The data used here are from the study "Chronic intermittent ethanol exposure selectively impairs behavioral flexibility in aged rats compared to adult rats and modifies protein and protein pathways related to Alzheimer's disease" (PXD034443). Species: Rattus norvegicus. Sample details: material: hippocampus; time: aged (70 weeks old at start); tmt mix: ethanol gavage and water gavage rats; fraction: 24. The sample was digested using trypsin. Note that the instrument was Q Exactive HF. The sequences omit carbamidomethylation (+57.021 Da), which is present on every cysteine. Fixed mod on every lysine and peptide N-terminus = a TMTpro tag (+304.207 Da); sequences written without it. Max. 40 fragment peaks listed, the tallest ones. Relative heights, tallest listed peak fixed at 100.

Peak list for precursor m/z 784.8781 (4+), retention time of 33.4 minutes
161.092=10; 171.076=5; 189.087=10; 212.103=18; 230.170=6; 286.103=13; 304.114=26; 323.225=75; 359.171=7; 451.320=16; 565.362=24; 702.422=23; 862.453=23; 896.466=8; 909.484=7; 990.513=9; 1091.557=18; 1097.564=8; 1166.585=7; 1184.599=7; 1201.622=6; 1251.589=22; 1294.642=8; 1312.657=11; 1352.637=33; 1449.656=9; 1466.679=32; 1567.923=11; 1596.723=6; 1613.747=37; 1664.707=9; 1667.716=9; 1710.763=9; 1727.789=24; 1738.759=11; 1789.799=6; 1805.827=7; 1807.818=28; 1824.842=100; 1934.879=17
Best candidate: TSDLTSTSSQPNFNTCTQCHNK
P(correct): 99%
Modifications: only the fixed ones | Calculated monoisotopic mass: 3135.4847 Da | Precursor mass error: -0.4 ppm | Share of listed intensity explained: 74% | Protein match: Protein bassoon (Bsn, O88778) | Measured neutral mass: 3135.483 Da | Residues the ladder does not order: T1-S6, T7-S8
Marked peaks:
- int(TS-CO), 161.092
- int(TS-H2O), 171.076
- int(TS), 189.087
- int(PN), 212.103
- int(PNF), 359.171
- y1, 451.320
- y2, 565.362
- y3, 702.422
- y4, 862.453
- b6, 909.484
- y5, 990.513
- y6, 1091.557
- b8, 1097.564
- b9-H2O, 1166.585
- b9, 1184.599
- y7, 1251.589
- b10-H2O, 1294.642
- b10, 1312.657
- y8, 1352.637
- y9-NH3, 1449.656
- y9, 1466.679
- y10-NH3, 1596.723
- y10, 1613.747
- y11-NH3, 1710.763
- y11, 1727.789
- y12-NH3, 1807.818
- y12, 1824.842
- y13-H2O, 1934.879